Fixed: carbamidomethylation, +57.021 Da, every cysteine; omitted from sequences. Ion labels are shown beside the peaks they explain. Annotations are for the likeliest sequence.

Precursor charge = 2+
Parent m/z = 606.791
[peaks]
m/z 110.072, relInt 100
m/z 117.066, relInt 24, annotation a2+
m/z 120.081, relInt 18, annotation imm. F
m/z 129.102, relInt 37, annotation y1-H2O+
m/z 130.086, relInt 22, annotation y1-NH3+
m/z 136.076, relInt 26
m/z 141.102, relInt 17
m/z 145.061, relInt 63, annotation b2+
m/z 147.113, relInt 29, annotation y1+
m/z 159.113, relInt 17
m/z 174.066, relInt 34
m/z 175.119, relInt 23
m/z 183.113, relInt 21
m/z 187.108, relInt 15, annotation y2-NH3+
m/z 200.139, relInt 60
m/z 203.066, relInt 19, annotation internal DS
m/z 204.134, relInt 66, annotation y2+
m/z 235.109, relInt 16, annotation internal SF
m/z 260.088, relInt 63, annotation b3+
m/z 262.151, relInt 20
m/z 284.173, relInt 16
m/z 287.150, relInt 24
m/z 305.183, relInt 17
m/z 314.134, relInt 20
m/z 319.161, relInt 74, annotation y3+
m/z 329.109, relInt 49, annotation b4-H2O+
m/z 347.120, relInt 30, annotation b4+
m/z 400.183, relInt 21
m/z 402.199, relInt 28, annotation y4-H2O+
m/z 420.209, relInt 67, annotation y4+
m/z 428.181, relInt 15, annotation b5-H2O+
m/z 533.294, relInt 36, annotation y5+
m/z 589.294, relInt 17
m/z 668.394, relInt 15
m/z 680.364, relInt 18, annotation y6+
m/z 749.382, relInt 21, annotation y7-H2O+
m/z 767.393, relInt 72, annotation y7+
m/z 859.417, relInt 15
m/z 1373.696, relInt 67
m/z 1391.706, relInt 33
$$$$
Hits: {"SGDSVSFLTN[Deamidated]GK": "almost certain, 99%"}
PTMs: deamidation on N10; Elemental formula: C51H81N13O21; Calculated monoisotopic mass: 1211.5670 Da; Cleavages seen: 10 of 11; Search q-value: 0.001; Order taken from the database: S1-G2

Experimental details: Species in the dataset: Spodoptera frugiperda and Trichoplusia ni. Sample details: strain: Sf21; material: cells; extract: tryptic peptides, high pH reversed-phase prefractionated; method: MaxQuant Andromeda peak list, HCD FTMS. For digestion, trypsin was used. Charge deconvolution was applied to those fragments whose charge was readable.